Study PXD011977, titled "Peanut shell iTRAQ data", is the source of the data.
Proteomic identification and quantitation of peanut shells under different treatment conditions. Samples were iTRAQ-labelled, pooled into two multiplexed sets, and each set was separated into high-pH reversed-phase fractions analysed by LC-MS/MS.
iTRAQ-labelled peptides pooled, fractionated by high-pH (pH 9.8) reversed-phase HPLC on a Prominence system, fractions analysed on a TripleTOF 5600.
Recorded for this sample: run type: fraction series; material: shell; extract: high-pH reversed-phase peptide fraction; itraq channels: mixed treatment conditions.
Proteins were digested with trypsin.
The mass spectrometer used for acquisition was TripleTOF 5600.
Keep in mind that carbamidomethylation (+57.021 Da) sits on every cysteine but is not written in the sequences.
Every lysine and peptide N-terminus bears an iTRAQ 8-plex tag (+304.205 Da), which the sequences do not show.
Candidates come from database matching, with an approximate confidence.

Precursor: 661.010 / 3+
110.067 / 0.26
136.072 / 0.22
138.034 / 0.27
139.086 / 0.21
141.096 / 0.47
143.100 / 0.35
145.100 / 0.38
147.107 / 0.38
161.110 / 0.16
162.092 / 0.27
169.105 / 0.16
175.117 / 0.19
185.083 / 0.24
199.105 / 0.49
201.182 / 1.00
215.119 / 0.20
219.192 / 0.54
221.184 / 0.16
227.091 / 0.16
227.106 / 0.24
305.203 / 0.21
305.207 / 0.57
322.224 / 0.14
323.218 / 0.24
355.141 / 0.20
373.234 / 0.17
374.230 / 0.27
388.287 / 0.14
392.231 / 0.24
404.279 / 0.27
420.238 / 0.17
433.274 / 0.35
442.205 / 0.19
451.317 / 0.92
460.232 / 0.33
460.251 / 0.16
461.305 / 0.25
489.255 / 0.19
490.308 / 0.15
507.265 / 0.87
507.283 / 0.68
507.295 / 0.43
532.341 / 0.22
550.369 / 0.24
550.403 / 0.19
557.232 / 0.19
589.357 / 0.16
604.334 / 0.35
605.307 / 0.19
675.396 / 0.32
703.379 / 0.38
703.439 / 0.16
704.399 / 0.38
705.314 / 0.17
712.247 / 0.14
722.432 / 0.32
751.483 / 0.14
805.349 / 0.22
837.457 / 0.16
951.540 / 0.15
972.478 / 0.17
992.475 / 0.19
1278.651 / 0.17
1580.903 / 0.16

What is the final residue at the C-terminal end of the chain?
Lysine [K].

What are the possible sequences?
#1 SDPVPETNDGDVK: 99%

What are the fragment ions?
451.317 [y1 +K], 722.432 [y4 +GDV], 837.457 [y5 +D], 1278.651 [y9], 507.265 [b2 +SD], 604.334 [b3 +P], 703.379 [b4 +V], 489.255 [b2-H2O], 675.396 [a4]

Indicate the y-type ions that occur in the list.
y1, y4, y5 and y9.

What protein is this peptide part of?
Protein disulfide-isomerase (Ahy_A03g016881, A0A445E4K7), residues 484 to 496; it is shared, with other genes numbering 2.